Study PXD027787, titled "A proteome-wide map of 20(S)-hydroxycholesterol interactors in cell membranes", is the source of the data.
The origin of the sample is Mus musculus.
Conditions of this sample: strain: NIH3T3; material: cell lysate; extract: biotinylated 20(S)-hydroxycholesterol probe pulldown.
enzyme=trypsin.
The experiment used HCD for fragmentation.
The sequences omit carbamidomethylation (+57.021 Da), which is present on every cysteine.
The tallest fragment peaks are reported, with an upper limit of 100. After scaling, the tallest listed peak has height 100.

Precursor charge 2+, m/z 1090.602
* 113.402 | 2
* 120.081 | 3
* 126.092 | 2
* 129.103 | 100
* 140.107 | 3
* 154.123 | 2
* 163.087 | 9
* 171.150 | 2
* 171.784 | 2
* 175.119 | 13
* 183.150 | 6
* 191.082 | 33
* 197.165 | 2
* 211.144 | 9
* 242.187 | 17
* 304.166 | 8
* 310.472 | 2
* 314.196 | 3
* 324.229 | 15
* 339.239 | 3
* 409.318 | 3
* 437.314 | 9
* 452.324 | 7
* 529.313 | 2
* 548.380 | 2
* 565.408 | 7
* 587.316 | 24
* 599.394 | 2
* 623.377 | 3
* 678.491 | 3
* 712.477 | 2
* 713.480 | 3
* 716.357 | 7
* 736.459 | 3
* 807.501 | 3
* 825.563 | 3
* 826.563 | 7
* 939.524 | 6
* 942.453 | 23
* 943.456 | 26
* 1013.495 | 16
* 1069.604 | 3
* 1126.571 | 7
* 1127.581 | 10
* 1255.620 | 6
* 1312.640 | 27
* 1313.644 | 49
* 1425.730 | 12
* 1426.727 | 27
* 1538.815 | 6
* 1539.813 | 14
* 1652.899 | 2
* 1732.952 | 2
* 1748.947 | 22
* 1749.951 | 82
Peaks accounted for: y1 at 175.12, y5 at 587.32, y6 at 716.36, y8 at 942.45, y9 at 1013.50, y10 at 1126.57, y11 at 1255.62, y12 at 1312.64, y13 at 1425.73, y14 at 1538.82, y16 at 1748.95, b1 at 191.08, b2 at 304.17, b4 at 529.31, a1 at 163.09, PLL internal at 324.23, LKP internal at 339.24, PLLI internal at 437.31, LKPL internal at 452.32, PLLIGE internal at 623.38, imm F at 120.08, y8 M+1 at 943.46, y10 M+1 at 1127.58
Proposed peptides: {"[Carbamyl]-FLKPLLIGELAPEEPSLDR": "fairly confident, 90%"}
Modifications: carbamylation on the N-terminus | Molecular formula: C100H162N24O30 | Calculated monoisotopic mass: 2179.1889 Da | Share of listed intensity explained: 44% | Taxon: Mus musculus | Residues whose order the peaks leave open: P12-E13, P15-D18